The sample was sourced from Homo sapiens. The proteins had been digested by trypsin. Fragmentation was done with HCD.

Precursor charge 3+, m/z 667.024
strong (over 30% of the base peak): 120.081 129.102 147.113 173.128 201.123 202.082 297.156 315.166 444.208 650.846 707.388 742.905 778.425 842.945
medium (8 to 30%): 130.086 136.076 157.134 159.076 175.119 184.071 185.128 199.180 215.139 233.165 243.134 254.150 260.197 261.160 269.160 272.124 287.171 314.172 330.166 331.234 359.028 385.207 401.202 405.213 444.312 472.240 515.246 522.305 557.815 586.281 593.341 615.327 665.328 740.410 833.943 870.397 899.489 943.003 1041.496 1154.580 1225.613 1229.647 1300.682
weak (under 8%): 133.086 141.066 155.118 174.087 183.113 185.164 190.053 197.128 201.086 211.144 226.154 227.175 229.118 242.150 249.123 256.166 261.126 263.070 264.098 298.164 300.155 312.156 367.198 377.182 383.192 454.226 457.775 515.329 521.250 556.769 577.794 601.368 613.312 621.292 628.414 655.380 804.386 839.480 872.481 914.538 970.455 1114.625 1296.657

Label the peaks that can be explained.
147.113 -> y1 | 260.197 -> y2 | 331.234 -> y3 | 914.538 -> y8 | 457.775 -> y8++ | 1114.625 -> y10 | 557.815 -> y10++ | 1229.647 -> y11 | 615.327 -> y11++ | 1300.682 -> y12 | 650.846 -> y12++ | 707.388 -> y13++ | 742.905 -> y14++ | 778.425 -> y15++ | 842.945 -> y16++ | 899.489 -> y17++ | 943.003 -> y18++ | 202.082 -> b2 | 315.166 -> b3 | 444.208 -> b4 | 515.246 -> b5 | 586.281 -> b6 | 129.102 -> y1-H2O | 130.086 -> y1-NH3 | 833.943 -> y16-H2O++ | 184.071 -> b2-H2O | 297.156 -> b3-H2O | 174.087 -> a2 | 287.171 -> a3 | 157.134 -> internal AI-CO | 173.128 -> internal SL-CO | 183.113 -> internal SL-H2O | 185.128 -> internal AI | 201.086 -> internal EA | 201.123 -> internal SL | 215.139 -> internal LE-CO | 243.134 -> internal LE | 256.166 -> internal AAI | 272.124 -> internal EAA | 300.155 -> internal IAD | 312.156 -> internal SLE-H2O | 314.172 -> internal LEA | 330.166 -> internal SLE | 385.207 -> internal LEAA | 401.202 -> internal SLEA

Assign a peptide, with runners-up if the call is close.
1. [Carbamyl]-ASLEAAIADAEQRGELAIK, high, 90%

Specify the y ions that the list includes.
y1, y2, y3, y8, y10, y11, y12, y13, y14, y15, y16, y17 and y18.

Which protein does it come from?
Keratin, type II cytoskeletal 8 (KRT8, P05787), residues 329 to 347.